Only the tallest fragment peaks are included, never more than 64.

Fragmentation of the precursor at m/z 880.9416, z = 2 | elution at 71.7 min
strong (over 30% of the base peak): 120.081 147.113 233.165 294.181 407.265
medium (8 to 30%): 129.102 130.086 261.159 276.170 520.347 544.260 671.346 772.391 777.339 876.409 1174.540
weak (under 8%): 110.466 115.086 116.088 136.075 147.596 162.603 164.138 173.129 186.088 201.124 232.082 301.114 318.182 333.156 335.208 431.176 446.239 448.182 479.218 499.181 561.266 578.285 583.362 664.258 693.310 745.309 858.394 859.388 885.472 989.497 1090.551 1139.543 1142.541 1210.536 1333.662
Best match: IFGQDTDVITC(triox)LIFK (90%)
Modified residues: trioxidation on C11
Formula: C79H125N17O26S
Theoretical neutral mass: 1759.8702 Da
Precursor mass error: -0.9 ppm
Share of listed intensity explained: 81%
Bonds covered: 12 of 14
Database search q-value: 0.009
Observed mass: 1759.869 Da
Residues whose order the peaks leave open: I1-F2, T6-D7
Assigned peaks: 147.113 y1, 294.181 y2, 407.265 y3, 520.347 y4, 671.346 y5, 772.391 y6, 885.472 y7, 261.159 b2, 318.182 b3, 446.239 b4, 561.266 b5, 777.339 b7, 876.409 b8, 989.497 b9, 129.102 y1-H2O, 130.086 y1-NH3, 276.170 y2-H2O, 858.394 b8-H2O, 859.388 b8-NH3, 233.165 a2, 186.088 internal GQ, 301.114 internal GQD, 333.156 internal FGQ, 431.176 internal DTDV, 448.182 internal FGQD, 479.218 internal ITC(triox)L, 120.081 imm. F

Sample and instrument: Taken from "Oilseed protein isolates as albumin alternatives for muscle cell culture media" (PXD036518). Recorded for this sample: organism: Brassica napus; material: rapeseed protein isolate; extract: alkaline extraction, acid precipitation, soluble at pH 7.2, ultrafiltration 3 kDa. Digestion protease: trypsin. Acquired on Orbitrap Exploris 480 with HCD.